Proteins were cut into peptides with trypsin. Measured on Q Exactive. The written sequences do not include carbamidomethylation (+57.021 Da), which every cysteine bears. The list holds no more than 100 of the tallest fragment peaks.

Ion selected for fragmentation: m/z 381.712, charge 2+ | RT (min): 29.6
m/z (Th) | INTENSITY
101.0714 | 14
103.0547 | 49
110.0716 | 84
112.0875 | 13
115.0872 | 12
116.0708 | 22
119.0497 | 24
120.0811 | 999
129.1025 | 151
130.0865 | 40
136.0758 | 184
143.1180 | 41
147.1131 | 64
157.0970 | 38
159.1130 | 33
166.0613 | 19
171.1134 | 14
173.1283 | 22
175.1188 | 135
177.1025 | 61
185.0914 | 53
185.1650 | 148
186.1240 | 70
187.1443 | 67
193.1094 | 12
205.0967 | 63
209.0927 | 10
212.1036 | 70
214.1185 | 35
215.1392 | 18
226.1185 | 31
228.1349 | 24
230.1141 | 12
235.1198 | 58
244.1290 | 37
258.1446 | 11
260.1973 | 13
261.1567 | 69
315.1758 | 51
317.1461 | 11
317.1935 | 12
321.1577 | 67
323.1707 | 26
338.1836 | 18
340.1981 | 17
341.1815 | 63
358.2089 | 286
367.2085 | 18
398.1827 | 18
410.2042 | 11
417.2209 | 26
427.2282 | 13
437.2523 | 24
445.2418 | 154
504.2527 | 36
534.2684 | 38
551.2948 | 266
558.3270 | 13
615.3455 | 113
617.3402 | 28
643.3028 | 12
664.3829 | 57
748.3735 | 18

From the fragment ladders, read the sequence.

The precursor ion (m/z 381.712, charge 2+) has a neutral mass of 761.409 Da.

y ladder from the C-terminus, baseline water + proton = 19.018:
y1 147.1131: +128.0953 = K
y2 261.1567: +114.0436 = N
y3 358.2089: +97.0522 = P
y4 445.2418: +87.0329 = S
y5 558.3270: +113.0852 = L/I
y6 615.3455: +57.0185 = G
Beyond the last y ion, up to the whole peptide (MH+): 147.07 = F

With a calculated mass of 761.407 Da, FGISPNK is the matched peptide. The ladders do not distinguish L from I.

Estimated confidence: almost certain
Peaks accounted for:
mz,ion
120.0811,Imm-F
358.2089,y3
445.2418,y4
129.1025,y1-H2O
615.3455,y6
212.1036,PN internal
261.1567,y2
147.1131,y1
205.0967,b2
341.1815,y3-NH3
177.1025,a2
185.0914,SP internal
143.1180,GI-CO internal
130.0865,y1-NH3
157.0970,SP-CO internal
244.1290,y2-NH3
214.1185,y4-H2O++
340.1981,y3-H2O
171.1134,GI internal
427.2282,y4-H2O
558.3270,y5
258.1446,GIS internal